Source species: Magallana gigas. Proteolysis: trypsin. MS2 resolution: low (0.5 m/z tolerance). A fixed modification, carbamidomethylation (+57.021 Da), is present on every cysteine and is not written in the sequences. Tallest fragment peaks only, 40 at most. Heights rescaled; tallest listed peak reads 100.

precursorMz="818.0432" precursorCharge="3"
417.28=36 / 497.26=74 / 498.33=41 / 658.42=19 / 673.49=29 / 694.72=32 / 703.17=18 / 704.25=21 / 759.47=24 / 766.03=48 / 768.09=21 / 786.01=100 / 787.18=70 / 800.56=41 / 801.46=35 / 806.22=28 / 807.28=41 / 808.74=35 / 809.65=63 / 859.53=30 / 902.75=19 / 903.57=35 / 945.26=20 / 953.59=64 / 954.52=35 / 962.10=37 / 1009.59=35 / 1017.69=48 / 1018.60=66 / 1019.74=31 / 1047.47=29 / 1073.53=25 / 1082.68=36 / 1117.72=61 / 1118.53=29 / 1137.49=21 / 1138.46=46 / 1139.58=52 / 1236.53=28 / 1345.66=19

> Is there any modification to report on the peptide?
No.

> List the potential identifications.
FAAEQTSAERGQEEMEQINQR
Confidence in the match: 99%

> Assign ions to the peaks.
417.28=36 y3 / 497.26=74 ? / 498.33=41 ? / 658.42=19 y5 / 673.49=29 ? / 694.72=32 ? / 703.17=18 b13^2 / 704.25=21 ? / 759.47=24 ? / 766.03=48 ? / 768.09=21 b14^2 / 786.01=100 ? / 787.18=70 ? / 800.56=41 ? / 801.46=35 ? / 806.22=28 b8 / 807.28=41 ? / 808.74=35 ? / 809.65=63 ? / 859.53=30 y14^2 / 902.75=19 y15^2 / 903.57=35 ? / 945.26=20 ? / 953.59=64 y16^2 / 954.52=35 ? / 962.10=37 b17^2 / 1009.59=35 ? / 1017.69=48 y17^2 / 1018.60=66 b18^2 / 1019.74=31 ? / 1047.47=29 y8 / 1073.53=25 ? / 1082.68=36 ? / 1117.72=61 y19^2 / 1118.53=29 ? / 1137.49=21 ? / 1138.46=46 ? / 1139.58=52 b20^2 / 1236.53=28 ? / 1345.66=19 ?

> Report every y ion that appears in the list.
y3, y5, y8, y14, y15, y16, y17 and y19.

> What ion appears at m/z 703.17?
The peak at m/z 703.17 is b13^2: the first 13 residues (FAAEQTSAERGQE), charge 2+.

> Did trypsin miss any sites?
The count is 1, after R10.

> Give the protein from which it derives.
Mitochondria-eating protein C-terminal domain-containing protein (A0A8W8KIX9), residues 88 to 108.